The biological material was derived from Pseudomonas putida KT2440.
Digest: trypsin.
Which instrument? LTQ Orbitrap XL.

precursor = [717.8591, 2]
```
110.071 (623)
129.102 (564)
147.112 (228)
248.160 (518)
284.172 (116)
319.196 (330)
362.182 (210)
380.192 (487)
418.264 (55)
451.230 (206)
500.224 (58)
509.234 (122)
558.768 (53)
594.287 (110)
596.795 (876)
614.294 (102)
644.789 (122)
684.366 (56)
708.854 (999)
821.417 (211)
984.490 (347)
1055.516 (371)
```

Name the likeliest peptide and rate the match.
ELHAYHHEVATK (99%)

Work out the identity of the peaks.
| m/z | ion |
|---|---|
| 147.11 | y1+ |
| 248.16 | y2+ |
| 319.20 | y3+ |
| 418.26 | y4+ |
| 684.37 | y6+ |
| 821.42 | y7+ |
| 984.49 | y8+ |
| 1055.52 | y9+ |
| 596.80 | y10++ |
| 380.19 | b3+ |
| 451.23 | b4+ |
| 614.29 | b5+ |
| 509.23 | b8++ |
| 558.77 | b9++ |
| 594.29 | b10++ |
| 129.10 | y1-H2O+ |
| 362.18 | b3-H2O+ |
| 500.22 | b8-H2O++ |
| 708.85 | parent-H2O++ |
| 110.07 | H immonium |

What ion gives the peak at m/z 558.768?
m/z 558.768 is identified as b9++, representing the first 9 residues (ELHAYHHEV), charge 2+.

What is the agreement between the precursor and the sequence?
m/z calculated: 717.8599. Resulting error: -1.1 ppm.